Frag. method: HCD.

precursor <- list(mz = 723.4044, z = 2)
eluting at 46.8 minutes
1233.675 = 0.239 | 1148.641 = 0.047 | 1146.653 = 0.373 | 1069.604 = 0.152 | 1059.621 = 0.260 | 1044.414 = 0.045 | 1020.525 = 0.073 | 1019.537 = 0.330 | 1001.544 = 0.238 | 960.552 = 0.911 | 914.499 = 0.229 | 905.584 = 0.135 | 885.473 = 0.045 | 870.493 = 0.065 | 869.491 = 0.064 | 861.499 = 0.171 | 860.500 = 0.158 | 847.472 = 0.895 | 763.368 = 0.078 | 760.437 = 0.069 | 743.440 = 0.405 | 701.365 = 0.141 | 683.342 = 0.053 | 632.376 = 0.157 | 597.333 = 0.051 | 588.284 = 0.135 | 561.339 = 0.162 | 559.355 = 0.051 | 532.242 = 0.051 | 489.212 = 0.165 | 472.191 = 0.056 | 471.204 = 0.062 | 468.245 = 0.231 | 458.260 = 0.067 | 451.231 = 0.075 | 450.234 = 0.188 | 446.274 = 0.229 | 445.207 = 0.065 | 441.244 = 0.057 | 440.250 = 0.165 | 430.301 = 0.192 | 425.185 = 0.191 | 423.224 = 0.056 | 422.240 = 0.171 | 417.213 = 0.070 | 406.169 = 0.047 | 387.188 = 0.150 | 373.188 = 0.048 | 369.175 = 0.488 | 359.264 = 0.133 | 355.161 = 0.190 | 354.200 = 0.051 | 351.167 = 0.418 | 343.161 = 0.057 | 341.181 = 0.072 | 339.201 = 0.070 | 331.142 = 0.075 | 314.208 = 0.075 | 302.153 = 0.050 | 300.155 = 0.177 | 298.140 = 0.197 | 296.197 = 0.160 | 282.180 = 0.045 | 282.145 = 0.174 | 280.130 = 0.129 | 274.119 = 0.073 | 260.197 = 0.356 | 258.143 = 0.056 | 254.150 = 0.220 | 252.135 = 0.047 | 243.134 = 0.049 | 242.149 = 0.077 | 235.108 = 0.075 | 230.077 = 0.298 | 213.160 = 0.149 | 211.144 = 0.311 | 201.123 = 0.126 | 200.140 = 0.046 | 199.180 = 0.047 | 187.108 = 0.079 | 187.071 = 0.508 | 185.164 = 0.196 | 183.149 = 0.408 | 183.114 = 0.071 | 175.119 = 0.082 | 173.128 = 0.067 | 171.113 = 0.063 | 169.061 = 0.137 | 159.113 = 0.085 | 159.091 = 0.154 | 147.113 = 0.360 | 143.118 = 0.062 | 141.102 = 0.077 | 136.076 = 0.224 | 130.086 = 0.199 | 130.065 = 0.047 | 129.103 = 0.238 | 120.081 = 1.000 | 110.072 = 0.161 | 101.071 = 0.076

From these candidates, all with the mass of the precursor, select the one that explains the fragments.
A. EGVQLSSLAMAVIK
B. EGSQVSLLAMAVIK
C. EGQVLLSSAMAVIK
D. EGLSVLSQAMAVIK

Answer: D
The b and y ions that match come to 8 for A, 8 for B, 8 for C and 15 for D.

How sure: high
Peak identities: y(1) at 147.113; y(2) at 260.197; y(3) at 359.264; y(4) at 430.301; y(5) at 561.339; y(6) at 632.376; y(7) at 760.437; y(8) at 847.472; y(9) at 960.552; y(10) at 1059.621; y(11) at 1146.653; b(2) at 187.071; b(3) at 300.155; b(4) at 387.188; b(9) at 885.473; y(1)-H2O at 129.103; y(1)-NH3 at 130.086; b(2)-H2O at 169.061; b(3)-H2O at 282.145; b(4)-H2O at 369.175; b(5)-H2O at 468.245; internal-GLS at 258.143; internal-AMA at 274.119; internal-MAV at 302.153; internal-QAM at 331.142; internal-AMAV at 373.188; imm. Q at 101.071